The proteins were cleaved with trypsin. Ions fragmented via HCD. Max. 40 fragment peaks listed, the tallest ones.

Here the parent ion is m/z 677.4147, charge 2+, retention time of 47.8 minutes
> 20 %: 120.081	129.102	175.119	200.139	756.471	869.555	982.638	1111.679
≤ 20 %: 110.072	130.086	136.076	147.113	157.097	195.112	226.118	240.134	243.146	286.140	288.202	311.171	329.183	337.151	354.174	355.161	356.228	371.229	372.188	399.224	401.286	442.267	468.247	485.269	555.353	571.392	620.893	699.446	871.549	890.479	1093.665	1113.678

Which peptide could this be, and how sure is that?
* (+43.01)-AKELLGQGLLLR: 0.99

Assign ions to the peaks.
[(756.471, "y7"), (869.555, "y8"), (982.638, "y9"), (1111.679, "y10"), (175.119, "y1"), (372.188, "b3"), (243.146, "b2"), (226.118, "b2-NH3"), (571.392, "y5"), (354.174, "b3-H2O"), (699.446, "y6"), (355.161, "b3-NH3"), (371.229, "int. KEL"), (288.202, "y2"), (485.269, "b4"), (401.286, "y3"), (468.247, "b4-NH3"), (1093.665, "y10-H2O")]

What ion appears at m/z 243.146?
The signal at m/z 243.146 is annotated b2: the first 2 residues (AK), charge 1+.

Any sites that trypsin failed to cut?
Cleavage did not occur after K2; the total is 1.